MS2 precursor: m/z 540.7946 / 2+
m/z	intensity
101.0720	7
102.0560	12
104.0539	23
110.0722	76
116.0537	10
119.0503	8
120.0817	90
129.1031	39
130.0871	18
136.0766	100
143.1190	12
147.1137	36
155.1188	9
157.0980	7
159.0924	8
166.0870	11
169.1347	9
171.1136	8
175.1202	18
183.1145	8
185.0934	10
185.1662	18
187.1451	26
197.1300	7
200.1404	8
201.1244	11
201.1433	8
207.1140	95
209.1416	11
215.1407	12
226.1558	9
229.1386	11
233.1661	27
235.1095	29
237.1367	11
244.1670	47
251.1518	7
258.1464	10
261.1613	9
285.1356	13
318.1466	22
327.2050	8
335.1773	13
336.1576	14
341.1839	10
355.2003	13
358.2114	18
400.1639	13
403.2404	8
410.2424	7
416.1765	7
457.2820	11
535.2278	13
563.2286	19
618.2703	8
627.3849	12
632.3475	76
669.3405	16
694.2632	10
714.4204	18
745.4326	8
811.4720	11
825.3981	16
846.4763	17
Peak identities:
| m/z | ion |
|---|---|
| 147.1137 | y1 +K |
| 335.1773 | y3 +GM |
| 632.3475 | y6 +PSL |
| 745.4326 | y7 +I |
| 846.4763 | y8 +T |
| 235.1095 | b2 +SF |
| 336.1576 | b3 +T |
| 129.1031 | y1-H2O |
| 130.0871 | y1-NH3 |
| 318.1466 | b3-H2O |
| 207.1140 | a2 |
| 258.1464 | internal SLG |
| 355.2003 | internal PSLG |
| 104.0539 | imm(M) |
| 120.0817 | imm(F) |
Suggested sequence: SFTIPSLGMK
P(correct): 99%
Modifications: none | Calculated mass: 1079.5685 Da | Mass error: +5.7 ppm | Matched intensity: 40% | Backbone bonds with an ion: 5 of 9 | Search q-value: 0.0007 | Organism: Candida albicans | Neutral mass: 1079.575 Da | Specificity: one end was not made by the enzyme

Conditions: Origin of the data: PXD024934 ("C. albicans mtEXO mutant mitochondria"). The sample is from Candida albicans. Sample conditions: material: isolated mitochondria; extract: FASP trypsin digest. Digested with trypsin. Acquisition: HCD on LTQ Orbitrap Elite.